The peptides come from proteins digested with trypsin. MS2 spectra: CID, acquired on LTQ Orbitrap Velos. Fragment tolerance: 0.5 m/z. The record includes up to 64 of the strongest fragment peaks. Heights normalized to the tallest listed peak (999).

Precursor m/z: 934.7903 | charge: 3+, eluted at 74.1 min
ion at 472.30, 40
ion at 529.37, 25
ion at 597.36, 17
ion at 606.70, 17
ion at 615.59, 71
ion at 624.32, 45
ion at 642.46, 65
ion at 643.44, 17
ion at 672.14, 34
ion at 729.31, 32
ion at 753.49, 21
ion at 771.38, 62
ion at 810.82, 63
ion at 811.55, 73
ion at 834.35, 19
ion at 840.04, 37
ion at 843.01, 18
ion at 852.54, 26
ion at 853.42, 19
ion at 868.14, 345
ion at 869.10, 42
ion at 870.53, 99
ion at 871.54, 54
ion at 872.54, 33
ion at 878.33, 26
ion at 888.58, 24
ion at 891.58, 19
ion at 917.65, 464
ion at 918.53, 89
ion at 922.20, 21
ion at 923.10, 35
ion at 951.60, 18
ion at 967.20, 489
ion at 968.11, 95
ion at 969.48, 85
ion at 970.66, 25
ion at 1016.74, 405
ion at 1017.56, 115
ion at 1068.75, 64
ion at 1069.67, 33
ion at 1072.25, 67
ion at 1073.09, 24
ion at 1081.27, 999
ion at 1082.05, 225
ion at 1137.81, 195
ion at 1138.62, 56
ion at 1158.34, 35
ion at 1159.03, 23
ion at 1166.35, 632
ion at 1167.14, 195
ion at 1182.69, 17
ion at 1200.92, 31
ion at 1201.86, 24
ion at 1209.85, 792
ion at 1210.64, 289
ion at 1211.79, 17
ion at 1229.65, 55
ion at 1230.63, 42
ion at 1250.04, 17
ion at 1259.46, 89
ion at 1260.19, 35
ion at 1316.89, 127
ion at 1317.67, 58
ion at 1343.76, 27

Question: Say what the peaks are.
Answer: y7 = 888.58 | y10 = 1229.65 | y12++ = 729.31 | y14++ = 868.14 | y15++ = 917.65 | y16++ = 967.20 | y17++ = 1016.74 | y18++ = 1081.27 | y19++ = 1137.81 | y20++ = 1166.35 | y21++ = 1209.85 | y22++ = 1259.46 | y23++ = 1316.89 | b5 = 472.30 | b6 = 529.37 | b7 = 642.46 | b8 = 771.38 | b9 = 870.53 | b10 = 969.48 | b11 = 1068.75 | b12 = 1182.69 | b7-H2O = 624.32 | b8-H2O = 753.49 | b9-H2O = 852.54 | b7 isotope = 643.44 | b10 isotope = 970.66 | b11 isotope = 1069.67 | y10 isotope = 1230.63

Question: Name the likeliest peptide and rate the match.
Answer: GIDVSGIEVVVNYDLPEDAENYVHR, probability 99%